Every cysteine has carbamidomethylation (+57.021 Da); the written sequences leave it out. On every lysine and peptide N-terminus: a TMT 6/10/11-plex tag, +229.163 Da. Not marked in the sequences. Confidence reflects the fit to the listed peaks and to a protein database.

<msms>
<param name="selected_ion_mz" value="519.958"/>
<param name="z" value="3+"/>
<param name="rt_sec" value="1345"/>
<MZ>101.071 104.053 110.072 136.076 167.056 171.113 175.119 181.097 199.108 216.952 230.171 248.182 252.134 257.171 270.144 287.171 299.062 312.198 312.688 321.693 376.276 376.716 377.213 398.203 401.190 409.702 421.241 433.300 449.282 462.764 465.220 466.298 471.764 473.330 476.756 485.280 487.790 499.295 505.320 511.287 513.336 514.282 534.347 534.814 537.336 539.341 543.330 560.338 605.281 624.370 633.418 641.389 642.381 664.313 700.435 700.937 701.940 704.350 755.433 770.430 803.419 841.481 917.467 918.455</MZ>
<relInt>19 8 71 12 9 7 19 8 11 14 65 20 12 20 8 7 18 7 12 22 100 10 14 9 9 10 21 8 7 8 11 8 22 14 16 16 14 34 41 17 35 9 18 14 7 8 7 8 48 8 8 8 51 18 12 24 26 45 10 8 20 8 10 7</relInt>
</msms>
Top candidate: EMDVVNQHK
Probability: 0.90
Lower-ranked matches: none close
Formula: C61[13C]8H114N16[15N]2O20S | Calculated monoisotopic mass: 1556.8387 Da | From protein: Stalled ribosome sensor GCN1 (Gcn1, F1LRI5) | Stretches of unproven order: E1-D3
Ion assignments: 101.071 -> immonium Q, 104.053 -> immonium M, 110.072 -> immonium H, 230.171 -> cleaved tag, 257.171 -> y2²⁺, 312.688 -> y3-NH3²⁺, 376.276 -> y1, 513.336 -> y2, 514.282 -> precursor-NH3³⁺, 605.281 -> b3, 624.370 -> y3-NH3, 641.389 -> y3, 704.350 -> b4, 755.433 -> y4, 803.419 -> b5, 917.467 -> b6

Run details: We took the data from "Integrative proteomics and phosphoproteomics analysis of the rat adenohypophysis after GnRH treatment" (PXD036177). Source species: Rattus norvegicus. Sample conditions: material: adenohypophysis; multiplexed conditions: negative control and GnRH (gonadorelin) treated. The digest was prepared with trypsin. The instrument was Q Exactive HF, and the fragmentation method was HCD.